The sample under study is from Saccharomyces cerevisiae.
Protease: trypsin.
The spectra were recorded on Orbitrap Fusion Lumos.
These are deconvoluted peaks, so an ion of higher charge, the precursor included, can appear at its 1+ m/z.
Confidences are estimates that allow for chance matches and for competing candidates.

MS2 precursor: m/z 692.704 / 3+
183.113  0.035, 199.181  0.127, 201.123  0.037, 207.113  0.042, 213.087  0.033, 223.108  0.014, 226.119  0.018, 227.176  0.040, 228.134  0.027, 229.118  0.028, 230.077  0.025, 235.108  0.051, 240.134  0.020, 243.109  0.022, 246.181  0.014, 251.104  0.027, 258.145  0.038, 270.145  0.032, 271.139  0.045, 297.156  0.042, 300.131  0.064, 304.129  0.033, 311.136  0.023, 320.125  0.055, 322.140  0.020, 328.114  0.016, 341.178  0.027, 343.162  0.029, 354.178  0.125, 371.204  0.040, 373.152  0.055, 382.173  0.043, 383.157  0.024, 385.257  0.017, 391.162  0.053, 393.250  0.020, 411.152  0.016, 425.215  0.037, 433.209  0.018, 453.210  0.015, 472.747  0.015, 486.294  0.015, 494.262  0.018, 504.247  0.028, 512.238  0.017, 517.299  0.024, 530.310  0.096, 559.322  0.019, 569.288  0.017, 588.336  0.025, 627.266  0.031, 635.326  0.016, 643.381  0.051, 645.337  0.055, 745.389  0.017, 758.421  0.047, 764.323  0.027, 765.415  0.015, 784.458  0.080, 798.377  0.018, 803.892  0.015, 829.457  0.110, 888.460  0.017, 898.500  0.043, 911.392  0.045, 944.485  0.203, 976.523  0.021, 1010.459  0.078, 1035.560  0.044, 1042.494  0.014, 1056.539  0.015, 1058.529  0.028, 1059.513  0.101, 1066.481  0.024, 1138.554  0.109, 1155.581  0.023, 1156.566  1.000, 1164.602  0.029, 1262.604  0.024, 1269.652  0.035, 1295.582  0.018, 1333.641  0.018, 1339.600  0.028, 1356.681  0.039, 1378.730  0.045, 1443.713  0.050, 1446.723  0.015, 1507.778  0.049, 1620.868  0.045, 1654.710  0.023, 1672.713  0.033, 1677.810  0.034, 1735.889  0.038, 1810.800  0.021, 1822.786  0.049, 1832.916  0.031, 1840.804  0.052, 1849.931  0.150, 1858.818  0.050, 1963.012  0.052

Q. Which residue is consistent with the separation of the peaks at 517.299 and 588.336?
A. The residue matching the gap of 71.037 is alanine (A), residue mass 71.037.

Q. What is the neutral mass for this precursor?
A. 2075.090 Da, found by subtracting 1.00728 from the m/z and multiplying the difference by 3.

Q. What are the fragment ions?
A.
517.299  y4
588.336  y5 +A
784.458  y7 +PV
898.500  y8 +N
1035.560  y9 +H
1164.602  y10 +E
1378.730  y12 +TL
1507.778  y13 +E
1620.868  y14 +I
1735.889  y15 +D
1849.931  y16 +N
1963.012  y17 +L
227.176  b2 +IL
258.145  y2-NH3
745.389  y13-H2O²⁺
1832.916  y16-NH3
199.181  a2

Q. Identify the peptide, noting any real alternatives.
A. ILNDIETLEHNPVALEQK (very high)

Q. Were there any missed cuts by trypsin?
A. No missed sites.

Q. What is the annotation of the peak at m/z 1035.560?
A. m/z 1035.560 = y9; the last 9 residues (HNPVALEQK), charge 1+.

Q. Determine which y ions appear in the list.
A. y4, y5, y7, y8, y9, y10, y12, y13, y14, y15, y16 and y17.

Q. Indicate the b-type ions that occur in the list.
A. b2.